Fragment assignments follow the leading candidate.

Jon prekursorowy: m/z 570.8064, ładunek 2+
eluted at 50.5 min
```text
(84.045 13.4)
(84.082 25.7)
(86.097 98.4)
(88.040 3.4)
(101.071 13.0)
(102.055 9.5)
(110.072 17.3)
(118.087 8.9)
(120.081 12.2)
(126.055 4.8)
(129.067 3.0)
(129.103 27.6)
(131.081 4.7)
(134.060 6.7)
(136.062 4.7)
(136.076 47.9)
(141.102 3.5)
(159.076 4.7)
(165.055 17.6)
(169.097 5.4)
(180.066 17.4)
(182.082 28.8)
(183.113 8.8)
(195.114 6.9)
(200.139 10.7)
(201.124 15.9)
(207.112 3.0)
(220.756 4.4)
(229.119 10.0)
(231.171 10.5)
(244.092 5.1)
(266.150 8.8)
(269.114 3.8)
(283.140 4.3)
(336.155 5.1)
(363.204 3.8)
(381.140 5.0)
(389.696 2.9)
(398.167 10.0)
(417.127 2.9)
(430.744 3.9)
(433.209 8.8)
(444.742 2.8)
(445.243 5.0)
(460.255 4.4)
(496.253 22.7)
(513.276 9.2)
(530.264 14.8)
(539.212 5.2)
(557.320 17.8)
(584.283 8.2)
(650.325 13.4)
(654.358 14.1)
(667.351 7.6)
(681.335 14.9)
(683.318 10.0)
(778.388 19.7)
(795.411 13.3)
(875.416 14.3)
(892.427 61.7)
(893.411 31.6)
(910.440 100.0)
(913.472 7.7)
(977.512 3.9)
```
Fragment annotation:
910.440: b8
86.097: Imm-L/I
892.427: b8-H2O
893.411: b8-NH3
496.253: b4-NH3
778.388: b7-NH3
201.124: int. DL-CO
650.325: b6-NH3
84.045: Imm-E-H2O
795.411: b7
101.071: a1
200.139: a2
231.171: y2
229.119: int. DL
398.167: int. PGQD
102.055: Imm-E
513.276: b4
118.087: y1
913.472: y8
667.351: b6
244.092: int. QD
283.140: int. PGQ
88.040: Imm-D
389.696: b7-NH3++
Proposed peptide: QVREPGQDLV (99%)
PTMs: none
Elemental formula: C48H81N15O17
Mass error: +4.2 ppm

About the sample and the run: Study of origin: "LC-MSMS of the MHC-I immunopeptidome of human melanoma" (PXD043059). Source species: Homo sapiens. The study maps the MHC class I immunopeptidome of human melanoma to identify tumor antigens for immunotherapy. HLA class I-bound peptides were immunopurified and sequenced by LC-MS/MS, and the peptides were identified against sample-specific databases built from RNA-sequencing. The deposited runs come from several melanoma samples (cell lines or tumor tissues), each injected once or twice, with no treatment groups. The sample: extract: MHC class I immunoprecipitated peptides. Enzyme: none (no digestion step). The instrument in this experiment was orbitrap.